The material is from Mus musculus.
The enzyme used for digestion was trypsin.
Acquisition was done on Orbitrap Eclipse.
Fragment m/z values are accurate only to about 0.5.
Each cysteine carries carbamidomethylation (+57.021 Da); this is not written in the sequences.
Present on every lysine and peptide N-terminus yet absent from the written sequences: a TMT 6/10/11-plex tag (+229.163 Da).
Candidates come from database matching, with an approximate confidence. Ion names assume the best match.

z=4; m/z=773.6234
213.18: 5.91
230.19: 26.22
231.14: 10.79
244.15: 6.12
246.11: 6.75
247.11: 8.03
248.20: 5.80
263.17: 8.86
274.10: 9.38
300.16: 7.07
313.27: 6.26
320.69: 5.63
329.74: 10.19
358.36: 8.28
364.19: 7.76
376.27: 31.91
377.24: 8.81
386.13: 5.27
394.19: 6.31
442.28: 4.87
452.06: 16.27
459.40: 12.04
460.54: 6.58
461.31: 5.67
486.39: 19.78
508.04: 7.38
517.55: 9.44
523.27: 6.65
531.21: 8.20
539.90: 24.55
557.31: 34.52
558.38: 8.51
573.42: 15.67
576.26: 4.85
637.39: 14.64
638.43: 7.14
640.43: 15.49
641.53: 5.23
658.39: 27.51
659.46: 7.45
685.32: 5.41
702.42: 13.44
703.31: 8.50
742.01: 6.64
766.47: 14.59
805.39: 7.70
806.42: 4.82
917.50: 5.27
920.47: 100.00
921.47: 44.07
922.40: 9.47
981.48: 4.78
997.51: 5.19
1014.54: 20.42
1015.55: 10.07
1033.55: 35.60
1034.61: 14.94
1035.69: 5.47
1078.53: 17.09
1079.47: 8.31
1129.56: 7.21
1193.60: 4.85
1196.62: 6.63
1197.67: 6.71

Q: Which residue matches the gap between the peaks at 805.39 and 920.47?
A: Difference 115.08, in line with aspartate (D) (residue mass 115.03).

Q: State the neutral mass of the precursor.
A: It comes to 3090.464 Da, via (m/z − 1.00728) × 4.

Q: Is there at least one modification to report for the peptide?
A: Modified: yes (oxidation on M22).

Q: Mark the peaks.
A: 329.74 -> b_5^2+, 358.36 -> b_2 or y_1-H2O, 376.27 -> y_1, 377.24 -> y_1 isotope, 486.39 -> b_3, 523.27 -> y_2, 539.90 -> y_7^2+, 557.31 -> b_4, 558.38 -> b_4 isotope, 637.39 -> y_3, 638.43 -> y_3 isotope, 658.39 -> b_5, 659.46 -> b_5 isotope, 766.47 -> y_4, 805.39 -> b_6, 806.42 -> b_6 isotope, 920.47 -> b_7, 921.47 -> b_7 isotope, 981.48 -> y_6, 1033.55 -> b_8, 1034.61 -> b_8 isotope, 1078.53 -> y_7, 1079.47 -> y_7 isotope, 1193.60 -> y_8, 1196.62 -> b_9

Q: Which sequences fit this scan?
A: GAQATFDIYTESWAQDPSQENM(ox)K
Confidence: almost certain, 99%

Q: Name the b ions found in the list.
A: b3, b4, b5, b6, b7, b8 and b9.

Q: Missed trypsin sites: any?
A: No missed sites.

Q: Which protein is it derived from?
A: Bile salt-activated lipase (Cel, Q64285), residues 379 to 401.